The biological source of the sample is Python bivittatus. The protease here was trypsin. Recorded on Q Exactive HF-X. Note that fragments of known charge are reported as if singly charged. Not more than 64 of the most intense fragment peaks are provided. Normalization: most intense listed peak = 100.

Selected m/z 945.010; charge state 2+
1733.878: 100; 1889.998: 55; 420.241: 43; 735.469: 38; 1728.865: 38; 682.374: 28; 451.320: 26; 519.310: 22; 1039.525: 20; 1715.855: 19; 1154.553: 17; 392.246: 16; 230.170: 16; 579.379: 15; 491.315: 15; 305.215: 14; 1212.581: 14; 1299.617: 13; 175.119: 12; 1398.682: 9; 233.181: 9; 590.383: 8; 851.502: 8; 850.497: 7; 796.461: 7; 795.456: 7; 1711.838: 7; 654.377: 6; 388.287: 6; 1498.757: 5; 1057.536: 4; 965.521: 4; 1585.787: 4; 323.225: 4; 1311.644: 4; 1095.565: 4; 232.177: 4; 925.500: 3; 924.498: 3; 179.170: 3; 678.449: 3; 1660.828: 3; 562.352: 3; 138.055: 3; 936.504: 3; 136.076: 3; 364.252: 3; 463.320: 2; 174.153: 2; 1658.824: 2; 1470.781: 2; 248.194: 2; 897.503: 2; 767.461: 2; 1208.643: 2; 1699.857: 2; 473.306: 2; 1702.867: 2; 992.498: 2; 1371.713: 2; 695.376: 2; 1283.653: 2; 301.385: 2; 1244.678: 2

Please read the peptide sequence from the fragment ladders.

The precursor is at m/z 945.010, its charge is 2+, and its neutral mass is 1888.005 Da.

y fragments, read from the C-terminus, starting with one water and one proton (19.018):
y1 451.320: +432.302 = K(+304.21)
y2 579.379: +128.059 = Q
y3 678.449: +99.070 = V
y4 735.469: +57.020 = G
y5 850.497: +115.028 = maybe D
y6 965.521: +115.024 = D
Going from the last y ion to the whole peptide (MH+): 923.49 = residues not identified by this step

b ions, from the N-terminus, starting at a proton (1.007):
b1 420.241: +419.234 = D with the terminal +304.21
b2 519.310: +99.069 = V
b3 682.374: +163.064 = Y
b4 795.456: +113.082 = L/I
b5 924.498: +129.042 = E
b6 1039.525: +115.027 = D
b7 1154.553: +115.028 = maybe D

Together the steps give [+304.2071]-DVYLED<gap 115.028>GVQK[+304.2071], with each open stretch written as its mass. Any L could be I.

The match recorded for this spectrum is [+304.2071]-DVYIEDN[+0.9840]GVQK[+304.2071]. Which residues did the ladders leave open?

115.028 = N[+0.9840] (calculated 115.027)
The peptide's calculated mass is 1888.008 Da.

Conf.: 99%
Annotation:
136.076 → immonium Y
305.215 → intact tag
392.246 → a1
420.241 → b1
451.320 → y1
491.315 → a2
519.310 → b2
562.352 → y2-NH3
579.379 → y2
654.377 → a3
678.449 → y3
682.374 → b3
735.469 → y4
767.461 → a4
795.456 → b4
796.461 → b4 M+1
850.497 → y5
851.502 → y5 M+1
924.498 → b5
925.500 → b5 M+1
936.504 → p-NH3++
965.521 → y6
1039.525 → b6
1154.553 → b7